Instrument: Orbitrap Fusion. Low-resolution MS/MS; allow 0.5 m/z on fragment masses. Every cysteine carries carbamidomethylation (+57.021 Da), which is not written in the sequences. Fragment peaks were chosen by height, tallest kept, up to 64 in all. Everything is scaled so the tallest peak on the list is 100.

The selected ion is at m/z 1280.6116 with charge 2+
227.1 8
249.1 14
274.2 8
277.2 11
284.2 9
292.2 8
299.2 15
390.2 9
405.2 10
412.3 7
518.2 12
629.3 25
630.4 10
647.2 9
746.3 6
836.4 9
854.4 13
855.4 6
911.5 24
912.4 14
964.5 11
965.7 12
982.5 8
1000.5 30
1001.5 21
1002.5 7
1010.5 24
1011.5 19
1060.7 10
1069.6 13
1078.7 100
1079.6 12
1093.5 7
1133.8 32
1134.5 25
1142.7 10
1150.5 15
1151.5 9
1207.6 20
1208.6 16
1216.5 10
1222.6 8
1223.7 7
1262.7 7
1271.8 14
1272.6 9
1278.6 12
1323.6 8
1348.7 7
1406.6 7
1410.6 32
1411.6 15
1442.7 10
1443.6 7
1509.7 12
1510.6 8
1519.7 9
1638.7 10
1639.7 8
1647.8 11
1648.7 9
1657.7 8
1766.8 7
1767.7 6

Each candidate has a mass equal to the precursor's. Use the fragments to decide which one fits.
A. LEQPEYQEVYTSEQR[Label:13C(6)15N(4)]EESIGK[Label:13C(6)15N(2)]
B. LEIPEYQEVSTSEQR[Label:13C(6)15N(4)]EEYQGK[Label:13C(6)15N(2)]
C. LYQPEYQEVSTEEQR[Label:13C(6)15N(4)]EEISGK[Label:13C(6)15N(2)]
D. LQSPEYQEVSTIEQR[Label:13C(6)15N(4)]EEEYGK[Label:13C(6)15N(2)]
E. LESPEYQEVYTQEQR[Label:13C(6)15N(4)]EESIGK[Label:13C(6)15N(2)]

LYQPEYQEVSTEEQR[Label:13C(6)15N(4)]EEISGK[Label:13C(6)15N(2)], labeled C. Matched b and y fragment ions: 7 for A, 4 for B, 18 for C, 4 for D and 6 for E.

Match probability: 99%
Ion assignments: 299.2 = y3, 412.3 = y4, 836.4 = y7, 964.5 = y8, 1093.5 = y9, 1222.6 = y10, 1323.6 = y11, 1410.6 = y12, 1509.7 = y13, 1638.7 = y14, 1766.8 = y15, 965.7 = y16^2, 1078.7 = y18^2, 1142.7 = y19^2, 277.2 = b2, 405.2 = b3, 1150.5 = b9, 1010.5 = b16^2, 746.3 = y13-18^2, 1069.6 = y18-18^2, 249.1 = a2, 1133.8 = y19-18^2 or b9-17, 1271.8 = prec-18^2, 1151.5 = b9+i, 1223.7 = y10+i, 1411.6 = y12+i, 1510.6 = y13+i, 1639.7 = y14+i, 1767.7 = y15+i